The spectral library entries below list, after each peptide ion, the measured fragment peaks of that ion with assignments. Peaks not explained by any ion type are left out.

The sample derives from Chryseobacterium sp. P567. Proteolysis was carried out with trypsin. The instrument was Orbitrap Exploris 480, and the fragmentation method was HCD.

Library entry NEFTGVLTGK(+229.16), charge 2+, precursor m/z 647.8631
[120.081,35] [imm(F)]
[159.076,3] [int TG]
[216.098,33] [a2+]
[221.128,5] [int FT-CO]
[226.082,16] [b2-H2O+]
[227.067,3] [b2-NH3+]
[230.170,18] [whole tag]
[231.113,3] [int FT-H2O]
[244.093,61] [b2+]
[249.123,11] [int FT]
[258.145,7] [int TGV]
[259.108,3] [int EF-H2O]
[277.118,2] [int EF]
[288.134,10] [int FTG-H2O]
[306.145,6] [int FTG]
[373.150,6] [b3-H2O+]
[374.134,5] [b3-NH3+]
[376.276,18] [y1+]
[391.161,31] [b3+]
[405.214,3] [int FTGV]
[433.297,67] [y2+]
[475.182,3] [b4-NH3+]
[492.209,5] [b4+]
[516.334,3] [y3-H2O+]
[531.220,6] [b5-H2O+]
[532.203,4] [b5-NH3+]
[534.344,100] [y3+]
[549.230,4] [b5+]
[629.418,7] [y4-H2O+]
[630.289,3] [b6-H2O+]
[631.272,3] [b6-NH3+]
[746.497,20] [y5+]
[785.507,3] [y6-H2O+]
[803.517,56] [y6+]
[886.552,4] [y7-H2O+]
[904.565,45] [y7+]
[1051.633,13] [y8+]
Confidence: very high